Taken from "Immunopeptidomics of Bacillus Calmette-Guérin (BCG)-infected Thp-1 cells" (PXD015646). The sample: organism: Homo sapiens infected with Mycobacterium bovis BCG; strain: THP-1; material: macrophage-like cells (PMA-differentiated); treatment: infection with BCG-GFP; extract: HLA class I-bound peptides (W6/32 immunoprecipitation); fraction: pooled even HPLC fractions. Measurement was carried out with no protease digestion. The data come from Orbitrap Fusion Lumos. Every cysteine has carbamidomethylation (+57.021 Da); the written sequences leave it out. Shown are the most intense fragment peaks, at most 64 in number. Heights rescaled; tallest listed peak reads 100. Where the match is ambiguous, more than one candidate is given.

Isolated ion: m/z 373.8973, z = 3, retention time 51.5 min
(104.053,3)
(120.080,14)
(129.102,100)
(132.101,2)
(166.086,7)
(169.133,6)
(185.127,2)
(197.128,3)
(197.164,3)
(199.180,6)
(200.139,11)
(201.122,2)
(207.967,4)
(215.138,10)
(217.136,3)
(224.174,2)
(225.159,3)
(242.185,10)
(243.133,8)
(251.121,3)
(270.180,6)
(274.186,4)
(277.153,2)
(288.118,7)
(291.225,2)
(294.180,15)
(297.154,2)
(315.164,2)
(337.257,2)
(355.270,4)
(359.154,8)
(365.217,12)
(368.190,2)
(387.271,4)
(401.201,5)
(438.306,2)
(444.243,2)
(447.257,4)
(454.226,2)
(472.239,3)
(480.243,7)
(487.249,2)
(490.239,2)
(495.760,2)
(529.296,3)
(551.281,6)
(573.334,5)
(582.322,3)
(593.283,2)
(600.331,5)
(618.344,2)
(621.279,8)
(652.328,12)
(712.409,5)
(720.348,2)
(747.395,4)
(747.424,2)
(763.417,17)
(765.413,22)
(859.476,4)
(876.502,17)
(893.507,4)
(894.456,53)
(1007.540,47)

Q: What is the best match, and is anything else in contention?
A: ILKLTADAKF (confidence 0.99)

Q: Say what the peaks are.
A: imm F = 120.080, y1 = 166.086, b3-H2O++ = 169.133, a2 = 199.180, y2-NH3 = 277.153, int TAD = 288.118, y2 = 294.180, int DAK = 315.164, b3-H2O = 337.257, b3 = 355.270, int TADA = 359.154, y3 = 365.217, int LTAD = 401.201, y8++ = 447.257, y4 = 480.243, y5 = 551.281, y6 = 652.328, y7-H2O = 747.395, y7 = 765.413, y8 = 893.507

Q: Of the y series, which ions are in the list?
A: y1, y2, y3, y4, y5, y6, y7 and y8.

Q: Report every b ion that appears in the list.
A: b3.

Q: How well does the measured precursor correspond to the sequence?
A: Expected m/z 373.8973; deviation +0.1 ppm.